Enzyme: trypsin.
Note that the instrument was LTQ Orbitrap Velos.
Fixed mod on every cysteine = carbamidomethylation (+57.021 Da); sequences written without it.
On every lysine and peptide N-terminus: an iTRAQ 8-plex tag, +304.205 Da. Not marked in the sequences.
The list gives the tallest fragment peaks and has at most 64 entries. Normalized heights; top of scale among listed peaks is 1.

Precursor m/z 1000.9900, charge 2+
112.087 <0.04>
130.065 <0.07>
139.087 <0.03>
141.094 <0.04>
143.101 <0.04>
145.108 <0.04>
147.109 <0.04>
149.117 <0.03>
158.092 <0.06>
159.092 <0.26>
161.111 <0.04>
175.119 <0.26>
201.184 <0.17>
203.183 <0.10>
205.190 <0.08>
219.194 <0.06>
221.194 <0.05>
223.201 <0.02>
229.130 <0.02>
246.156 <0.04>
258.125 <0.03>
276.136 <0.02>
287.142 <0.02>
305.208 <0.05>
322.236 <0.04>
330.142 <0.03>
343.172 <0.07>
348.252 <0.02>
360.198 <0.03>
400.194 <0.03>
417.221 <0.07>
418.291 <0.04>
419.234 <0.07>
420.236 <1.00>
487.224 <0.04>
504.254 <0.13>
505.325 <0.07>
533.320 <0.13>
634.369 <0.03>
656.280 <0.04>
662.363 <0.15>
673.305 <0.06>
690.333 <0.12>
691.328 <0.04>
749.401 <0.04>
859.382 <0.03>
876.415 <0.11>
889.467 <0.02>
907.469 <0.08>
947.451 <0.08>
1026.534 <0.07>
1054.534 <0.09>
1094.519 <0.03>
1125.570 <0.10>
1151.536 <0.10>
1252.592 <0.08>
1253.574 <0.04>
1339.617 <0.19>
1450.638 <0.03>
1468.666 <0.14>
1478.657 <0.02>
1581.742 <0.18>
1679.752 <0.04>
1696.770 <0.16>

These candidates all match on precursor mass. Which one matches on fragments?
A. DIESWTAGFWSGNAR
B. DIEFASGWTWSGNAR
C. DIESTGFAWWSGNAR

Best fit: C
Per candidate, the matched b and y ions number 14 for A, 12 for B and 21 for C.

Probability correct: 0.99
Matched peaks:
ion	m/z
imm(R-17)	112.087
y1-17	158.092
imm(W)	159.092
y1	175.119
y2-17	229.130
y2	246.156
internal-AW	258.125
internal-GFA	276.136
internal-SGNA	330.142
y3-17	343.172
y3	360.198
y4-17	400.194
y4	417.221
b1	420.236
y5-17	487.224
y5	504.254
a2	505.325
b2	533.320
a3	634.369
b3	662.363
y6-17	673.305
y6	690.333
b4	749.401
y7-17	859.382
y7	876.415
b6-18	889.467
b6	907.469
y8	947.451
a7	1026.534
b7	1054.534
y9	1094.519
b8	1125.570
y10	1151.536
y11	1252.592
y12	1339.617
y13-18	1450.638
y13	1468.666
y14	1581.742